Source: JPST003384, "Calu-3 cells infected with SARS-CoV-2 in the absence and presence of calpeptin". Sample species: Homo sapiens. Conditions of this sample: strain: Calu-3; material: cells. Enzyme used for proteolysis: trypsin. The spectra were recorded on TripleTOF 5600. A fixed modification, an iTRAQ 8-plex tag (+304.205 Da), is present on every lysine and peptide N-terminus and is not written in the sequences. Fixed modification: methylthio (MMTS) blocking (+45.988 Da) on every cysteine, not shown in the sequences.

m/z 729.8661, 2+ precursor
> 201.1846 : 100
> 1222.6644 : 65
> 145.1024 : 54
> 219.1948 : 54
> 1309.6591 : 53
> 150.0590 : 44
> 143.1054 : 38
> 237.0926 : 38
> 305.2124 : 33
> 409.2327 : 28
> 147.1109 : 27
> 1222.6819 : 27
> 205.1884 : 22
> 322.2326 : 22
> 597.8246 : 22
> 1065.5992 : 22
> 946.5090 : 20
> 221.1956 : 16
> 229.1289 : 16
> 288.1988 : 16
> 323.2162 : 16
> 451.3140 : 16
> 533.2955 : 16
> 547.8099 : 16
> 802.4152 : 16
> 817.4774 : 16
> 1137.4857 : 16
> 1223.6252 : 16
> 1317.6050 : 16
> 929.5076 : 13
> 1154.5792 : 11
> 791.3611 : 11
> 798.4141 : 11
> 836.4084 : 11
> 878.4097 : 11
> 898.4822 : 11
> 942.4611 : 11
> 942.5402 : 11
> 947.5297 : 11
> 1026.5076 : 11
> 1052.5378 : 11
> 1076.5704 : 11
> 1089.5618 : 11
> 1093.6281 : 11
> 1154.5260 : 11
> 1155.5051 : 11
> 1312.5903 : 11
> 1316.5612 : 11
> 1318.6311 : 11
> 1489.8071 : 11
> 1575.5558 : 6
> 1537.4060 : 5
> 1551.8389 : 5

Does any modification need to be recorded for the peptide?
No, none.

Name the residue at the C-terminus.
Methionine, symbol M.

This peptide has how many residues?
Residues: 9.

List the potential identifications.
QRIDEFESM, 90%

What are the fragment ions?
y1 (150.0590); y2 (237.0926); intact tag (305.2124); b4 (817.4774); b5-NH3 (929.5076); b5 (946.5090); b6-NH3 (1076.5704); b8 (1309.6591)

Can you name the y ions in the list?
y1 and y2.

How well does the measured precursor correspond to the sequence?
Calculation gives m/z 729.8636, hence an error of +3.4 ppm.

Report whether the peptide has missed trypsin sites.
It contains 1, located after R2.